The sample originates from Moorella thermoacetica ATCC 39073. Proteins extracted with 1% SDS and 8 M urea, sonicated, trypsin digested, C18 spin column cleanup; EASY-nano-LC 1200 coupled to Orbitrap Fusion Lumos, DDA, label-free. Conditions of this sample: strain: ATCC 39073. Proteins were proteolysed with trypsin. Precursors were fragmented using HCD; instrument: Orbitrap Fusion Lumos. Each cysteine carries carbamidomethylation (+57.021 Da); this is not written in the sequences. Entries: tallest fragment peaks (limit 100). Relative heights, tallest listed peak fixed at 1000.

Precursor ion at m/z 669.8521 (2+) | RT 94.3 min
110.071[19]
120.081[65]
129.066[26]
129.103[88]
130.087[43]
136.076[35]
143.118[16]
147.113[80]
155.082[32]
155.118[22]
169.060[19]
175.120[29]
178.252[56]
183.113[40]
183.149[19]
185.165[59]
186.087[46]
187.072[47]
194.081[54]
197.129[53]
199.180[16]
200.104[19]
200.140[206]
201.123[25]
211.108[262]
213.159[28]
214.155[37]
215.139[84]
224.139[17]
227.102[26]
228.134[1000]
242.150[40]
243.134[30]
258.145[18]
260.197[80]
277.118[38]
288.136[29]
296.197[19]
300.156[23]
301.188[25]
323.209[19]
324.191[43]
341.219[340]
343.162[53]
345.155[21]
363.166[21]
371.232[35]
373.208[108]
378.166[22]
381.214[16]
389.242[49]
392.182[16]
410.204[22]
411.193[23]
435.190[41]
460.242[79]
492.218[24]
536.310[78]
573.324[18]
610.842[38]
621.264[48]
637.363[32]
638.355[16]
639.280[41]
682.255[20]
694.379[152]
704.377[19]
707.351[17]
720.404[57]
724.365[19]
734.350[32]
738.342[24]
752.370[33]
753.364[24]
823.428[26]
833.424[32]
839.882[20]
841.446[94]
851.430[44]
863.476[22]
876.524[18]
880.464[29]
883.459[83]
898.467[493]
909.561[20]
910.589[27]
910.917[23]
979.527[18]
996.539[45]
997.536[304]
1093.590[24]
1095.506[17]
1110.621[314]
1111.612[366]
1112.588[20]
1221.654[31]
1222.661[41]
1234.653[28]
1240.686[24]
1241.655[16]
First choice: NLDLYFLSPEK (0.99)
Molecular formula: C63H95N13O19 | Calculated mass: 1337.6867 Da | Mass error: +2.2 ppm | Stretches of unproven order: N1-L2, Y5-F6, P9-E10
Peak assignments:
m/z 120.081: imm. F
m/z 129.103: y1-H2O
m/z 130.087: y1-NH3
m/z 136.076: imm. Y
m/z 147.113: y1
m/z 200.140: a2
m/z 211.108: b2-NH3
m/z 228.134: b2
m/z 258.145: y2-H2O
m/z 343.162: b3
m/z 373.208: y3
m/z 392.182: internal DLY
m/z 460.242: y4
m/z 573.324: y5
m/z 883.459: y7
m/z 996.539: y8
Probable co-eluting peptide: VQLVGFGTFEIK, charge 2, m/z 669.38; its peaks: y2 260.197, b3 341.219, y3 389.242, y4 536.310, y6 694.379, y7 841.446, y8 898.467, y9 997.536, y10 1110.621